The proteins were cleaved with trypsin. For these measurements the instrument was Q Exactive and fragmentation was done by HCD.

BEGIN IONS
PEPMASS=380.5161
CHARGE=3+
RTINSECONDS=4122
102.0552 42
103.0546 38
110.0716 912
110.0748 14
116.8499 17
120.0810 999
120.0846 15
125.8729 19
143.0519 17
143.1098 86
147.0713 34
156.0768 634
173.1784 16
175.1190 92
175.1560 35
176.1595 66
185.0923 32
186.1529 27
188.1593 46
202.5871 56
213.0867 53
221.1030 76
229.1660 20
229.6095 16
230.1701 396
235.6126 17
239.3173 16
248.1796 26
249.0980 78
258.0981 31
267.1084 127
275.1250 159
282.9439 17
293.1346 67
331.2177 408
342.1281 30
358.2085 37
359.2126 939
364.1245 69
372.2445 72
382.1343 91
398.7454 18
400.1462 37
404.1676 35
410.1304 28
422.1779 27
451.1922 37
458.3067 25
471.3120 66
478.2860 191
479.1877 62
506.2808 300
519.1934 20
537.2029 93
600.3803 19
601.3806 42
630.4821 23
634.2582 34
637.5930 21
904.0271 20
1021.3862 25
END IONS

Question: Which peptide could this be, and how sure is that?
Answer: (tmt)-EFPDEHH
Probability correct: 99%

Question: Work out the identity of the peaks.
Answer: [(120.0810, "Imm-F"), (359.2126, "b1"), (110.0716, "Imm-H"), (156.0768, "y1"), (331.2177, "a1"), (230.1701, "intact tag"), (506.2808, "b2"), (478.2860, "a2"), (275.1250, "y2-H2O"), (267.1084, "int(EH)"), (537.2029, "y4"), (382.1343, "int(DEH)"), (249.0980, "int(EH-H2O)"), (364.1245, "int(DEH-H2O)"), (293.1346, "y2"), (479.1877, "int(PDEH)"), (202.5871, "y3-H2O²⁺"), (213.0867, "int(PD)"), (102.0552, "Imm-E"), (404.1676, "y3-H2O"), (634.2582, "y5"), (147.0713, "y2²⁺"), (185.0923, "int(PD-CO)"), (342.1281, "int(PDE)"), (422.1779, "y3"), (519.1934, "y4-H2O")]

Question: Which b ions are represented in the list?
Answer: b1 and b2.

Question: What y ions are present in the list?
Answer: y1, y2, y3, y4 and y5.